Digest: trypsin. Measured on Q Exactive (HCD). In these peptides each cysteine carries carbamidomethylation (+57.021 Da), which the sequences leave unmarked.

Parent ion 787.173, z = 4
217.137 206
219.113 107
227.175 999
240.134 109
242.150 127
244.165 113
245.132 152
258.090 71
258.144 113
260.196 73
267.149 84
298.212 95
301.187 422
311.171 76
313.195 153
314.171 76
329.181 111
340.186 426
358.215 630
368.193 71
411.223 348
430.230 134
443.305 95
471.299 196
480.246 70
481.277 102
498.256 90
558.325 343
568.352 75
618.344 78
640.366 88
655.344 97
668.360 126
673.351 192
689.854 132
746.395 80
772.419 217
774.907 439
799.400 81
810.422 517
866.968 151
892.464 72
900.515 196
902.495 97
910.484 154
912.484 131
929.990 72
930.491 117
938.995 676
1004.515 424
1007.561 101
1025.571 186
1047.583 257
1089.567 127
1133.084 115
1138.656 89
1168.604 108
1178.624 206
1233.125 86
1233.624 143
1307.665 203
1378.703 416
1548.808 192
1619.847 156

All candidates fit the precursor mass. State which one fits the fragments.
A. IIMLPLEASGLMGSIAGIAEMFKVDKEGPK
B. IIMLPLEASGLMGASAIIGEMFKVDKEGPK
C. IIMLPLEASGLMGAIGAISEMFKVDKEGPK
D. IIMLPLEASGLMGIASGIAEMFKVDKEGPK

The answer is A.

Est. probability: 99%
What each peak is: 217.137 is int. IM-CO; 227.175 is b2; 242.150 is int. IAG; 244.165 is y2; 245.132 is int. IM; 258.144 is y7^3; 301.187 is y3; 314.171 is int. LEA; 329.181 is int. ASGL; 340.186 is int. PLE; 358.215 is b3; 411.223 is int. PLEA; 430.230 is y4; 443.305 is a4; 471.299 is b4; 498.256 is int. PLEAS; 558.325 is y5; 568.352 is b5; 655.344 is y6-H2O; 673.351 is y6; 689.854 is y12^2; 746.395 is y13^2; 772.419 is y7; 774.907 is y14^2; 810.422 is y15^2; 866.968 is y16^2; 892.464 is y26^3; 900.515 is y8; 910.484 is y17^2; 929.990 is y18-H2O^2; 930.491 is y18-H2O^2 M+1; 938.995 is y18^2; 1004.515 is y19^2; 1007.561 is b10-H2O; 1025.571 is b10; 1047.583 is y9; 1089.567 is y21^2; 1133.084 is y22^2; 1138.656 is b11; 1168.604 is y23^2; 1178.624 is y10; 1233.125 is y24^2; 1233.624 is y24^2 M+1; 1307.665 is y11; 1378.703 is y12; 1548.808 is y14; 1619.847 is y15